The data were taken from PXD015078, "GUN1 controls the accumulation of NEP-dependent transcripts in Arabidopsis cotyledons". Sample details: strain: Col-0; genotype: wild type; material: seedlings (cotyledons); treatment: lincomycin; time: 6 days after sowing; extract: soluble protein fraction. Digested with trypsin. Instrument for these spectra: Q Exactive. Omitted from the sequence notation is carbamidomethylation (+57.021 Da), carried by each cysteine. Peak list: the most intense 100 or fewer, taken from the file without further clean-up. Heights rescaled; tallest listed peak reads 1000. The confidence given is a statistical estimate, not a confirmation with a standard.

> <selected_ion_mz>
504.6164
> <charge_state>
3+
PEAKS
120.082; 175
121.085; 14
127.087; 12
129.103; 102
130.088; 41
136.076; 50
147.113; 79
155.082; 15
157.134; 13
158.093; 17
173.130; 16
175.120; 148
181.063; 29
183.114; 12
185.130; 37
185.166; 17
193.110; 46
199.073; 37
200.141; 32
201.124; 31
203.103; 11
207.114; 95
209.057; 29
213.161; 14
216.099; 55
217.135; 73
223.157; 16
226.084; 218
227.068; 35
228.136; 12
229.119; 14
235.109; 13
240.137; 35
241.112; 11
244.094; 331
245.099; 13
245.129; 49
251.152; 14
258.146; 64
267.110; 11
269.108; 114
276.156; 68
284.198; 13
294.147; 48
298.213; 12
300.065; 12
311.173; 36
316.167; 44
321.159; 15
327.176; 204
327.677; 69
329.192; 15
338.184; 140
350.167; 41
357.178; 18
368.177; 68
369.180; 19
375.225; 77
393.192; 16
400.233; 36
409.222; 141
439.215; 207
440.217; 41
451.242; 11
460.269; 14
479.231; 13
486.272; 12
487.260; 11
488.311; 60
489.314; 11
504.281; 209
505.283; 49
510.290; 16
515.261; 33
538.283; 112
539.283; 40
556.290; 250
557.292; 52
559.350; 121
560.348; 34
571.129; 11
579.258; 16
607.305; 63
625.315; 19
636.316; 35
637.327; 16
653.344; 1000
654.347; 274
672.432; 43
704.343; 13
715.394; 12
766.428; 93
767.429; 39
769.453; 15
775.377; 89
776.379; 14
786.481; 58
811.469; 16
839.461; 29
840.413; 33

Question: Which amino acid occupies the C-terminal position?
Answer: Lysine, K.

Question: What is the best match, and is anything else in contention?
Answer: HMVAVSTNLALVEK [very strong]

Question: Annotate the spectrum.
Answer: 147.113 -> y_1, 276.156 -> y_2, 375.225 -> y_3, 488.311 -> y_4, 559.350 -> y_5, 672.432 -> y_6, 786.481 -> y_7, 269.108 -> b_2, 368.177 -> b_3, 439.215 -> b_4, 538.283 -> b_5, 625.315 -> b_6, 840.413 -> b_8, 129.103 -> y_1-18, 130.088 -> y_1-17, 258.146 -> y_2-18, 769.453 -> y_7-17, 350.167 -> b_3-18, 607.305 -> b_6-18, 241.112 -> a_2, 510.290 -> a_5, 284.198 -> int ALV, 298.213 -> int LAL, 369.180 -> b_3 isotope, 440.217 -> b_4 isotope, 489.314 -> y_4 isotope, 539.283 -> b_5 isotope, 560.348 -> y_5 isotope

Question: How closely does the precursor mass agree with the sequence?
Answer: +6.4 ppm, based on a calculated m/z of 504.6132.

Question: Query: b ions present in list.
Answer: b2, b3, b4, b5, b6 and b8.